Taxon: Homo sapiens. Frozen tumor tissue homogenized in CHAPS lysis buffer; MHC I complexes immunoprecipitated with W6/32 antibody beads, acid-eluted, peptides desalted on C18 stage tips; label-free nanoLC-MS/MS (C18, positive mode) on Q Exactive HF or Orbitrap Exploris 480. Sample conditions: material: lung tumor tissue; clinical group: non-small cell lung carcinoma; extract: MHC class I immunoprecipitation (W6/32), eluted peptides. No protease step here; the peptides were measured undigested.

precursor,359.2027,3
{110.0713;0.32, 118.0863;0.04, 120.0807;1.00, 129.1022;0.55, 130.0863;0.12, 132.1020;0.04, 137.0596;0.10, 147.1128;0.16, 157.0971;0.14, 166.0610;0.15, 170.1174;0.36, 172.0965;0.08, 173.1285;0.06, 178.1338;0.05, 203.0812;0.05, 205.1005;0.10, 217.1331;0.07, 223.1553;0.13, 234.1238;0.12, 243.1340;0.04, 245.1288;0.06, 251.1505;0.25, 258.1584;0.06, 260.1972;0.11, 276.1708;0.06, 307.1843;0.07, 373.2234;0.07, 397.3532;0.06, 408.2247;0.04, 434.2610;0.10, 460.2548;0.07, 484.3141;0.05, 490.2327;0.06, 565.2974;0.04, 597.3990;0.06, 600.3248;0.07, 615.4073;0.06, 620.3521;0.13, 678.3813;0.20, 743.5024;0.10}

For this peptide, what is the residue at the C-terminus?
Leucine or isoleucine, L/I.

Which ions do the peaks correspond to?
{"120.0807": "Imm-F", "110.0713": "Imm-H", "678.3813": "y6", "434.2610": "y4", "373.2234": "int PFK", "460.2548": "int PFKS", "408.2247": "y7++", "132.1020": "y1"}

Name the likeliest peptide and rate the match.
FLHPFKSSL
Confidence: 99%
Next best: n/a

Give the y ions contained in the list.
y1, y4, y6 and y7.

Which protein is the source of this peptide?
Transmembrane protein 245 (TMEM245, Q9H330), residues 93 to 101.